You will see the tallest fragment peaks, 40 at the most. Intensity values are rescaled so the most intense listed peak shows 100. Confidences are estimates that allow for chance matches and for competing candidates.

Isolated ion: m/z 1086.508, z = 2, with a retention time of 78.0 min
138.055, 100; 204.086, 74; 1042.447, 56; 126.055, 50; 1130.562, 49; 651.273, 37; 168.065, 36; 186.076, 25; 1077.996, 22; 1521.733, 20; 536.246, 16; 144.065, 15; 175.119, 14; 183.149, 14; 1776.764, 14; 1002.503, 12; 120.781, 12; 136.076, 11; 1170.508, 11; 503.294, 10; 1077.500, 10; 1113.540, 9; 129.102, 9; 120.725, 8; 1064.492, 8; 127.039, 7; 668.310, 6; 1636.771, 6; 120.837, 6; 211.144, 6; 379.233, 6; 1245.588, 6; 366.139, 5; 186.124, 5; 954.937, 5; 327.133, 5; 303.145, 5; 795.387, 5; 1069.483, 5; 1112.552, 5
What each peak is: 175.119 = y1, 503.294 = y4, 1002.503 = y8, 1130.562 = y9, 1245.588 = y10, 1521.733 = y12, 1636.771 = y13, 536.246 = b4, 651.273 = b5, 1042.447 = b8, 1170.508 = b9, 1112.552 = y9-H2O, 1113.540 = y9-NH3, 303.145 = b2-NH3, 1077.500 = parent-H2O++, 1077.996 = parent-NH3++, 136.076 = imm. Y
Peptide call: YRTDDYLDQPC(+57.02)LETINR
Match probability: 90%
PTMs: carbamidomethylation on C11; Elemental formula: C92H142N26O33S; Calculated monoisotopic mass: 2170.9953 Da; Intensity explained: 41%; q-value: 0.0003; Protein: Rab GDP dissociation inhibitor alpha (GDI1, P21856); Protein positions: 192-208; Protein's organism: Bos taurus; Measured neutral mass: 2171.001 Da; Termini: one end was not made by the enzyme; Residues the ladder does not order: Y1-D4, Y6-L7, P10-E13, T14-N16

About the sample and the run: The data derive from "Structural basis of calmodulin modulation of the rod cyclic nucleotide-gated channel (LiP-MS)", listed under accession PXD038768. Material from Bos taurus was analysed. Enzyme used for proteolysis: trypsin. These are HCD spectra acquired on Orbitrap Exploris 480.